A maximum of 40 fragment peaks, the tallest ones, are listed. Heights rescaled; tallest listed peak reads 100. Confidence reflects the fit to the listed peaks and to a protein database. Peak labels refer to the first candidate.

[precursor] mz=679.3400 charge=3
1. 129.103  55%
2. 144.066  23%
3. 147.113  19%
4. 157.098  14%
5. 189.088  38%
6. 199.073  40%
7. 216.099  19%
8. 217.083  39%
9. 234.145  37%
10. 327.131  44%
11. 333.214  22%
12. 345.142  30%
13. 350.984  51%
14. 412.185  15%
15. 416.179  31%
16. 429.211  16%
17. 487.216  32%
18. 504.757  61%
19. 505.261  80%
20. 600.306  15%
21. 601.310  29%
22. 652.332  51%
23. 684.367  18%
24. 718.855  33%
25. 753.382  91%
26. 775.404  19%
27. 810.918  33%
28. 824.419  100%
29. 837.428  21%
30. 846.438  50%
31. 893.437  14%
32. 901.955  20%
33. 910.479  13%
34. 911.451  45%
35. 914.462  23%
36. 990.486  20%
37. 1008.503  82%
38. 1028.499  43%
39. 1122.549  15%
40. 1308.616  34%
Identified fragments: 147.11 = y1 | 234.15 = y2 | 333.21 = y3 | 505.26 = y5 | 652.33 = y6 | 753.38 = y7 | 824.42 = y8 | 911.45 = y9 | 1008.50 = y10 | 504.76 = y10²⁺ | 1122.55 = y11 | 1308.62 = y13 | 718.86 = y14²⁺ | 775.40 = y15²⁺ | 810.92 = y16²⁺ | 846.44 = y17²⁺ | 217.08 = b2 | 345.14 = b3 | 416.18 = b4 | 487.22 = b5 | 600.31 = b6 | 914.46 = b9 | 1028.50 = b10 | 129.10 = y1-H2O | 893.44 = y9-H2O | 990.49 = y10-H2O | 837.43 = y17-H2O²⁺ | 901.96 = y18-NH3²⁺ | 199.07 = b2-H2O | 327.13 = b3-H2O | 189.09 = a2 | 429.21 = KGQ[Deamidated]N internal
Plausible peptides:
  DTQAAIKGQ[Deamidated]NPSATFGDVSK	good
Mods: deamidation on Q9
Calculated mass: 2034.9858 Da
Organism: Homo sapiens
Measured neutral mass: 2034.998 Da

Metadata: The sample was sourced from Homo sapiens. The sample was digested using trypsin. Note that fragmentation was by HCD.